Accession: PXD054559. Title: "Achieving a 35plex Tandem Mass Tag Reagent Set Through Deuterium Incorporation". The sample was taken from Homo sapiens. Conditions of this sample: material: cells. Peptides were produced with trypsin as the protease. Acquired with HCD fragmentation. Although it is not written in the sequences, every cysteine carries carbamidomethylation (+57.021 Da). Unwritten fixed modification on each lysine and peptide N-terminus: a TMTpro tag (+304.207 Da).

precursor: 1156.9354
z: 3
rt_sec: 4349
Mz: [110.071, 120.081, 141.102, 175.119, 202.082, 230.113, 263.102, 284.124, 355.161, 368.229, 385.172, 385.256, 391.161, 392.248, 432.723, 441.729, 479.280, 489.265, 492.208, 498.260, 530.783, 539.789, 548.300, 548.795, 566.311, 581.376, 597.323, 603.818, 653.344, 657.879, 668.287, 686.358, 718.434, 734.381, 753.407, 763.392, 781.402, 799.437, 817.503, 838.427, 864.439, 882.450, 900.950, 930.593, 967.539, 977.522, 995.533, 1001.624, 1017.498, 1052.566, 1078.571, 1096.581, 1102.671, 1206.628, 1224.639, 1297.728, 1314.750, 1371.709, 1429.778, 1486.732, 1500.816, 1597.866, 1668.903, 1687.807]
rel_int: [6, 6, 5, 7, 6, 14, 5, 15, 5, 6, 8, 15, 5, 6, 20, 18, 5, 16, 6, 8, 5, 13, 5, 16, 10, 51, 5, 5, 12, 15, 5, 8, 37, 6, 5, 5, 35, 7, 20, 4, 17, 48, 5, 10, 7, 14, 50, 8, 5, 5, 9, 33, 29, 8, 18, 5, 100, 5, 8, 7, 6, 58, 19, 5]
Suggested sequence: SSSSQTLTQFDSNIAPADPDTAIVHPVPIR
Conf.: 0.99
Close rivals: nothing close
Monoisotopic mass: 3467.7857 Da; Precursor mass error: -0.4 ppm; Explained intensity: 84%; Bonds covered: 25 of 29; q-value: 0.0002; From protein: RalBP1-associated Eps domain-containing protein 1 (REPS1, Q96D71); Location: 428-457; Taxon: Homo sapiens; Observed mass: 3467.784 Da
Identified fragments: 110.071 is imm. H, 120.081 is imm. F, 175.119 is y1, 202.082 is internal-SN, 230.113 is internal-QT, 263.102 is internal-FD, 284.124 is internal-PAD, 355.161 is internal-APAD, 368.229 is y3-NH3, 385.172 is internal-PDTA, 385.256 is y3, 391.161 is internal-QFD, 392.248 is b1, 479.280 is b2, 492.208 is internal-TQFD, 548.300 is b3-H2O, 566.311 is b3, 581.376 is y5, 597.323 is internal-PDTAIV, 653.344 is b4, 657.879 is y12 2+, 718.434 is y6, 753.407 is a5, 763.392 is b5-H2O, 781.402 is b5, 799.437 is y15 2+, 817.503 is y7, 864.439 is b6-H2O, 882.450 is b6, 930.593 is y8, 967.539 is a7, 977.522 is b7-H2O, 995.533 is b7, 1001.624 is y9, 1078.571 is b8-H2O, 1096.581 is b8, 1102.671 is y10, 1206.628 is b9-H2O, 1224.639 is b9, 1297.728 is y12-NH3, 1314.750 is y12, 1371.709 is b10, 1429.778 is y13, 1486.732 is b11, 1500.816 is y14, 1597.866 is y15, 1668.903 is y16, 1687.807 is b13